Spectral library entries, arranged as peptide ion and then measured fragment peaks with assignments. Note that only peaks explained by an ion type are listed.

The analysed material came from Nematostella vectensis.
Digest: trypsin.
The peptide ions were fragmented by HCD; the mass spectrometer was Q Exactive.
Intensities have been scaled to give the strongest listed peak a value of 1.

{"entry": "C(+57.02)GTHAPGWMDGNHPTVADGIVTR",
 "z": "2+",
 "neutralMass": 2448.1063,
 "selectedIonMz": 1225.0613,
 "peaks": [[175.119,0.109,"y(1)+"],[209.103,0.047,"int. HA"],[276.166,0.063,"y(2)+"],[319.106,0.023,"b(3)+"],[375.234,0.059,"y(3)+"],[428.171,0.110,"a(4)+"],[438.155,0.087,"b(4)-H2O+"],[456.166,0.305,"b(4)+"],[499.208,0.459,"a(5)+"],[509.192,0.138,"b(5)-H2O+"],[527.202,0.892,"b(5)+"],[545.340,1.000,"y(5)+"],[587.225,0.059,"int. PGWMD"],[660.374,0.071,"y(6)+"],[731.406,0.140,"y(7)+"],[830.473,0.045,"y(8)+"],[839.365,0.045,"a(8)+"],[867.355,0.105,"b(8)+"],[931.517,0.023,"y(9)+"],[953.437,0.048,"y(18)-NH3++"],[961.956,0.223,"y(18)++"],[997.474,0.109,"y(19)++"],[1028.571,0.529,"y(10)+"],[1066.010,0.080,"y(20)++"],[1113.425,0.174,"b(10)+"],[1165.628,0.112,"y(11)+"],[1216.068,0.112,"precursor-H2O++"],[1216.556,0.332,"precursor-NH3++"],[1279.677,0.021,"y(12)+"],[1284.492,0.054,"b(12)+"],[1336.695,0.389,"y(13)+"],[1393.552,0.023,"a(13)+"],[1404.527,0.046,"b(13)-NH3+"],[1421.543,0.119,"b(13)+"],[1451.732,0.085,"y(14)+"],[1582.760,0.062,"y(15)+"],[1768.847,0.025,"y(16)+"],[1825.845,0.024,"y(17)+"],[1887.775,0.039,"b(18)-NH3+"],[1922.920,0.621,"y(18)+"],[1993.948,0.058,"y(19)+"]]}
Posterior probability: 99%

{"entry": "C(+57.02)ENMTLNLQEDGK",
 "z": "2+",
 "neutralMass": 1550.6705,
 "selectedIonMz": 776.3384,
 "peaks": [[129.102,1.000,"y(1)-H2O+"],[133.043,0.259,"a(1)+"],[204.134,0.173,"y(2)+"],[262.085,0.309,"a(2)+"],[290.080,0.443,"b(2)+"],[319.161,0.119,"y(3)+"],[387.097,0.056,"b(3)-NH3+"],[404.123,0.573,"b(3)+"],[430.194,0.068,"y(4)-H2O+"],[448.203,0.224,"y(4)+"],[535.164,0.063,"b(4)+"],[559.236,0.165,"y(5)-NH3+"],[576.264,0.057,"y(5)+"],[631.807,0.166,"y(11)++"],[689.347,0.150,"y(6)+"],[803.388,0.271,"y(7)+"],[916.474,0.245,"y(8)+"],[1017.518,0.392,"y(9)+"],[1148.554,0.113,"y(10)+"]]}
Posterior probability: 90%

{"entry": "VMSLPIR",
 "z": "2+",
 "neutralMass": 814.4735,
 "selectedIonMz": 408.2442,
 "peaks": [[60.045,0.037,"immonium S"],[70.066,0.564,"immonium P"],[72.081,1.000,"immonium V"],[86.097,0.386,"immonium L/I"],[104.053,0.141,"immonium M"],[175.119,0.234,"y(1)+"],[183.149,0.032,"int. LP-CO"],[203.121,0.711,"a(2)+"],[211.144,0.035,"int. LP"],[219.080,0.013,"int. MS"],[231.116,0.151,"b(2)+"],[300.139,0.057,"b(3)-H2O+"],[318.148,0.042,"b(3)+"],[368.230,0.105,"y(3)-NH3+"],[385.260,0.200,"y(3)+"],[498.339,0.074,"y(4)+"],[585.372,0.738,"y(5)+"],[716.411,0.113,"y(6)+"]]}
Posterior probability: 98%

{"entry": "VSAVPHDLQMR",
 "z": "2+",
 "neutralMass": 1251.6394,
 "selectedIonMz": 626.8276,
 "peaks": [[101.071,0.031,"immonium Q"],[104.053,0.048,"immonium M"],[110.072,0.112,"immonium H"],[141.066,0.052,"int. SA-H2O"],[159.077,0.047,"int. SA"],[159.113,0.039,"a(2)+"],[169.097,0.133,"b(2)-H2O+"],[175.119,0.158,"y(1)+"],[187.108,0.084,"b(2)+"],[235.119,0.098,"int. PH"],[240.134,0.744,"b(3)-H2O+"],[258.145,0.455,"b(3)+"],[329.218,0.202,"a(4)+"],[357.212,0.062,"b(4)+"],[400.198,0.228,"y(6)++"],[439.718,0.035,"y(7)-H2O++"],[448.724,0.657,"y(7)++"],[498.259,0.028,"y(8)++"],[547.301,0.113,"y(4)+"],[577.295,0.062,"y(10)++"],[617.819,0.055,"precursor-H2O++"],[662.329,0.139,"y(5)+"],[799.386,0.093,"y(6)+"],[879.411,0.038,"y(7)-NH3+"],[896.440,1.000,"y(7)+"],[995.514,0.028,"y(8)+"],[1066.544,0.036,"y(9)+"]]}
Posterior probability: 99%

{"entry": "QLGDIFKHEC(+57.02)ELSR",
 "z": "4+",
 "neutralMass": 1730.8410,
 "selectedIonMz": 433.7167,
 "peaks": [[120.081,1.000,"immonium F"],[175.119,0.336,"y(1)+"],[225.123,0.181,"b(2)-NH3+"],[262.151,0.432,"y(2)+"],[286.139,0.124,"int. LGD"],[375.235,0.367,"y(3)+"],[396.188,0.459,"b(4)-H2O+"],[397.180,0.125,"y(6)++"],[429.215,0.134,"precursor-H2O++++"],[440.223,0.153,"y(10)+++"],[465.708,0.579,"y(7)++"],[497.573,0.407,"y(12)+++"],[504.278,0.226,"y(4)+"],[509.270,0.113,"b(5)-H2O+"],[529.755,0.301,"y(8)++"],[603.289,0.550,"y(9)++"],[659.831,0.146,"y(10)++"],[664.309,0.212,"y(5)+"],[793.350,0.259,"y(6)+"],[930.410,0.276,"y(7)+"]]}
Posterior probability: 99%

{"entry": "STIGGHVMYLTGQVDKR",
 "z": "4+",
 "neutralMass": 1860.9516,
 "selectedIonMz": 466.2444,
 "peaks": [[136.076,0.354,"immonium Y"],[143.597,0.068,"y(2)-NH3++"],[161.092,0.482,"a(2)+"],[171.077,0.076,"b(2)-H2O+"],[175.119,0.306,"y(1)+"],[186.088,0.080,"int. GQ"],[187.144,0.263,"int. TI-CO"],[189.087,0.344,"b(2)+"],[197.128,0.101,"int. TI-H2O"],[215.139,0.077,"int. TI"],[252.109,0.278,"int. GGH"],[303.214,1.000,"y(2)+"],[314.675,0.084,"y(5)-NH3++"],[323.184,0.079,"y(5)++"],[351.177,0.155,"int. GGHV"],[351.698,0.187,"y(6)++"],[365.192,0.078,"int. IGGH"],[402.222,0.239,"y(7)++"],[418.241,0.219,"y(3)+"],[458.766,0.113,"y(8)++"],[482.923,0.088,"y(12)+++"],[483.256,0.096,"y(12)+++ isotope"],[517.312,0.248,"y(4)+"],[520.936,0.251,"y(14)+++"],[521.271,0.339,"y(14)+++ isotope"],[540.296,0.085,"y(9)++"],[558.630,0.097,"y(15)+++"],[558.966,0.132,"y(15)+++ isotope"],[597.303,0.106,"y(10)-NH3++"],[605.816,0.141,"y(10)++"],[645.369,0.122,"y(5)+"],[655.351,0.100,"y(11)++"],[685.365,0.116,"y(6)-NH3+"],[702.389,0.614,"y(6)+"],[780.900,0.101,"y(14)++"],[781.403,0.117,"y(14)++ isotope"],[803.436,0.533,"y(7)+"],[1079.582,0.073,"y(9)+"]]}
Posterior probability: 99%